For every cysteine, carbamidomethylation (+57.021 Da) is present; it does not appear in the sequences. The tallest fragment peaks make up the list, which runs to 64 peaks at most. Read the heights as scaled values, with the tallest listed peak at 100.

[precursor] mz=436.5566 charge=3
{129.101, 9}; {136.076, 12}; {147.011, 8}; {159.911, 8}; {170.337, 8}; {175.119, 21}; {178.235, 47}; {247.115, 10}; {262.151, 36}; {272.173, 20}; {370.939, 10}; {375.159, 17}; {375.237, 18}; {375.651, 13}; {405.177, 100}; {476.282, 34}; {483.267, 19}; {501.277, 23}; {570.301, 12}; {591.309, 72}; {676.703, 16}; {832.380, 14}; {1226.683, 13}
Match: RLSGSSEDTLSR (0.99)
Modified residues: none; Elemental formula: C51H90N18O22; Theoretical neutral mass: 1306.6477 Da; Source protein: uridine/cytidine kinase (LOC113494590, A0A7E5VKS4); Stretches of unproven order: R1-S5, S6-E7
Explained peaks: {"y1 +R": 175.12, "y2 +S": 262.15, "y3 +L": 375.24, "y4 +T": 476.28, "y5 +D": 591.31, "b5": 501.28, "b8 +SED": 832.38, "b5-18": 483.27, "b6-18": 570.30}

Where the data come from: The study's record names Spodoptera frugiperda and Trichoplusia ni. Sample conditions: strain: High Five; material: cells; extract: tryptic peptides, high pH reversed-phase prefractionated; method: MaxQuant Andromeda peak list, HCD FTMS. Digest: trypsin. Note that fragments of known charge are reported as if singly charged.